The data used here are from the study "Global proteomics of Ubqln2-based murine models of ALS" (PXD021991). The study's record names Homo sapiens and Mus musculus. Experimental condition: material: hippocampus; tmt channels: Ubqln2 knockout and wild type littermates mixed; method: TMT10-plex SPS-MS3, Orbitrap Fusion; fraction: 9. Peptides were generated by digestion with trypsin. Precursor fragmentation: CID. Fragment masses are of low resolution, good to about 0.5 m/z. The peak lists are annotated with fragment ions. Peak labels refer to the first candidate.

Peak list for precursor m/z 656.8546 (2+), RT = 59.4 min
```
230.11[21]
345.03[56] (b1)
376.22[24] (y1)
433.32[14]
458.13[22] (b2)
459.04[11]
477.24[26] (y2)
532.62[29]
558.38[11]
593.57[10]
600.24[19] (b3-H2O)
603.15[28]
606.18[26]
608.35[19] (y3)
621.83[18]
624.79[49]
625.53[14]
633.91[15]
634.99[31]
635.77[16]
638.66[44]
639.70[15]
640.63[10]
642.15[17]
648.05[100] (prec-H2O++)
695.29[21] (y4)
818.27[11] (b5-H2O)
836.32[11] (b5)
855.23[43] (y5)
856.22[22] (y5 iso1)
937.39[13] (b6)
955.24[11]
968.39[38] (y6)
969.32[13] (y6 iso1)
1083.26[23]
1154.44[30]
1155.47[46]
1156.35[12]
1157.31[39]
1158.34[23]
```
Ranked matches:
1) [+229.1629]-DIC[+57.0215]SMTK[+229.1629] (firm, 99%)
Modified residues: a TMT 6/10/11-plex tag on the N-terminus, carbamidomethylation on C3 and a TMT 6/10/11-plex tag on K7
Bonds covered: 6 of 6
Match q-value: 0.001
Measured neutral mass: 1311.695 Da
Residues the ladder does not order: none